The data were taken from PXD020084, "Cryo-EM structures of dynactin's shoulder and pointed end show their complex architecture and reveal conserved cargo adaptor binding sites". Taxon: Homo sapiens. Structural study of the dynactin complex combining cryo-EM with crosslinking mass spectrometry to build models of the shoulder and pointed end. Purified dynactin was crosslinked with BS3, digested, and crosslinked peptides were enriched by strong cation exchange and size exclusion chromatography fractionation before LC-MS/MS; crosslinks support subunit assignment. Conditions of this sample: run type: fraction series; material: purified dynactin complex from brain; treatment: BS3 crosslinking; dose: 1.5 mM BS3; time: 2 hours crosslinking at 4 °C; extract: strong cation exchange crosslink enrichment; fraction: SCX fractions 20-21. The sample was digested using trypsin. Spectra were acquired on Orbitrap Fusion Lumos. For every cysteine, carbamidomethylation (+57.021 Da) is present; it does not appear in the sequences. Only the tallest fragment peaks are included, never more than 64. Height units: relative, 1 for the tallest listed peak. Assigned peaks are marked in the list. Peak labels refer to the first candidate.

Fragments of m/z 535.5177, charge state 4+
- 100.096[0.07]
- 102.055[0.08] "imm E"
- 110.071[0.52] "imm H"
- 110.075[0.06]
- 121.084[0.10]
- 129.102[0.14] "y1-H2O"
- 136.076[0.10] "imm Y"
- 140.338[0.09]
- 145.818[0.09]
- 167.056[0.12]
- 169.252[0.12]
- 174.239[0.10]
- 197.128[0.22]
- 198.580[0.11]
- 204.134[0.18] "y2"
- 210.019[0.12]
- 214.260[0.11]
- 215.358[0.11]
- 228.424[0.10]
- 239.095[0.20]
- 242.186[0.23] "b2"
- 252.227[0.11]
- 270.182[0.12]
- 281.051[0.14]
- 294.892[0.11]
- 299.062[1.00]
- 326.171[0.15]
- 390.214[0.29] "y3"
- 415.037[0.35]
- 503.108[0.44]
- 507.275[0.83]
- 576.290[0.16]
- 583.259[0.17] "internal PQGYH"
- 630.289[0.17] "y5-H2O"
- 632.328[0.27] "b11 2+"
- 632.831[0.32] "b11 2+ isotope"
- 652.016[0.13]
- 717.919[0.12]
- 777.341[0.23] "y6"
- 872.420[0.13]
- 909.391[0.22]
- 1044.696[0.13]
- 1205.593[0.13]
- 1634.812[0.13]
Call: IKLPQGYHPNDVEEEWGK
How sure: probable
Other contenders: n/a
Mods: none
Molecular formula: C97H143N25O30
Precursor error: -0.7 ppm
Intensity explained: 31%
Bonds covered: 5 of 17
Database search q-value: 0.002
Species: Homo sapiens
Neutral mass: 2138.042 Da
Residues whose order the peaks leave open: I1-K2, L3-D11, G17-K18